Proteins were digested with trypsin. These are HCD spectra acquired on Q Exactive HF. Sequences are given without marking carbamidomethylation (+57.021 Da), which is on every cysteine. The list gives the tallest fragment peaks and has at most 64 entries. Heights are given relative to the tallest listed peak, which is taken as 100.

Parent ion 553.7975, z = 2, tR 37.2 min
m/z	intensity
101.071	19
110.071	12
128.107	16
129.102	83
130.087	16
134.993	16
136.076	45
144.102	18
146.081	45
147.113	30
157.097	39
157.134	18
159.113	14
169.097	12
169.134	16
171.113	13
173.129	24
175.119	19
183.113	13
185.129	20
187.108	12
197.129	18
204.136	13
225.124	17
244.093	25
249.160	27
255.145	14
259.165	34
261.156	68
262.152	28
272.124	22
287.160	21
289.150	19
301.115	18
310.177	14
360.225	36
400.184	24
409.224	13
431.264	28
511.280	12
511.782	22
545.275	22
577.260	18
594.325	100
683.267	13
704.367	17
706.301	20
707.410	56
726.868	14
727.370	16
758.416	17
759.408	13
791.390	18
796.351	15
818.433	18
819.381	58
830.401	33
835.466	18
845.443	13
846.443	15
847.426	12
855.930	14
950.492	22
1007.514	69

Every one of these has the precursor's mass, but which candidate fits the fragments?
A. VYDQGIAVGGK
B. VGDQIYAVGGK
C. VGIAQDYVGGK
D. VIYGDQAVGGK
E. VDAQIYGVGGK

Chosen: B (VGDQIYAVGGK).

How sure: secure, 99%
Ion assignments:
147.11,y1
204.14,y2
261.16,y3
360.23,y4
431.26,y5
594.33,y6
707.41,y7
835.47,y8
950.49,y9
1007.51,y10
157.10,b2
272.12,b3
400.18,b4
846.44,b8
130.09,y1-NH3
187.11,y2-NH3
289.15,y6-NH3^2
129.10,a2
171.11,internal AV
244.09,internal DQ
301.12,internal GDQ
101.07,imm(Q)
136.08,imm(Y)